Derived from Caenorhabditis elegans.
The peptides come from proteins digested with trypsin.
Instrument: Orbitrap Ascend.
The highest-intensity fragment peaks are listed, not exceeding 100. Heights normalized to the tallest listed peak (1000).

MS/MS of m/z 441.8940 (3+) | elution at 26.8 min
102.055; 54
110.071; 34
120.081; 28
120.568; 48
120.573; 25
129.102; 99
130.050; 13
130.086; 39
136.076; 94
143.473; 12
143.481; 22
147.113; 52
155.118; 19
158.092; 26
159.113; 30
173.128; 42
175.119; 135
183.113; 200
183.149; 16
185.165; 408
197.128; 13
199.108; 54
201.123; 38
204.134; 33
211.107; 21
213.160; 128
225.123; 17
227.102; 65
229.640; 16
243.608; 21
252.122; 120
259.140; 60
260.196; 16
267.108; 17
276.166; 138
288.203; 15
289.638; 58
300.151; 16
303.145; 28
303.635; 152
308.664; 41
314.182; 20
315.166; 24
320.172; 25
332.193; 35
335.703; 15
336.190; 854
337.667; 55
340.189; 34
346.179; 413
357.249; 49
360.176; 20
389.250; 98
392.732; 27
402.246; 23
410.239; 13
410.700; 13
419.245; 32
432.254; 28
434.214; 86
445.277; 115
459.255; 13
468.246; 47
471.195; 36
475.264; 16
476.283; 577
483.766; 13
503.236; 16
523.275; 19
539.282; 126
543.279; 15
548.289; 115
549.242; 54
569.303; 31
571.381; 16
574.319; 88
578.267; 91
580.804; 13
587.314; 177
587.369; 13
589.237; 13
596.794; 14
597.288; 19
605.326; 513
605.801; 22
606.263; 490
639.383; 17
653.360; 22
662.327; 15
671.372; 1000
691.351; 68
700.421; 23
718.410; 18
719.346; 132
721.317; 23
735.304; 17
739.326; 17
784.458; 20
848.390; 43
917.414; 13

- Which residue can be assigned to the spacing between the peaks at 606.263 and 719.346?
  Measured gap 113.083 versus residue mass 113.084: a match to leucine or isoleucine (L/I).

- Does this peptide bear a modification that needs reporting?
  Yes, record carbamidomethylation on D4.

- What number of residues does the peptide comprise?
  10 amino acid residues.

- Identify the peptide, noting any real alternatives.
  * YRND(+57.02)LESLTR, 0.90

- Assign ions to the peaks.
  y1	175.12
y2	276.17
y3	389.25
y4	476.28
y5	605.33
y6	718.41
y9²⁺	580.80
b2	320.17
b3	434.21
b4	606.26
b4²⁺	303.64
b5	719.35
b5²⁺	360.18
b6	848.39
y1-NH3	158.09
y2-NH3	259.14
y4-NH3	459.26
y4-H2O²⁺	229.64
y5-H2O	587.31
b2-NH3	303.15
b4-NH3	589.24
b7-H2O	917.41
a4	578.27
a5	691.35
imm. E	102.06
imm. Y	136.08

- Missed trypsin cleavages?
  The peptide has 1, after R2.

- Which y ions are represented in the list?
  y1, y2, y3, y4, y5, y6 and y9.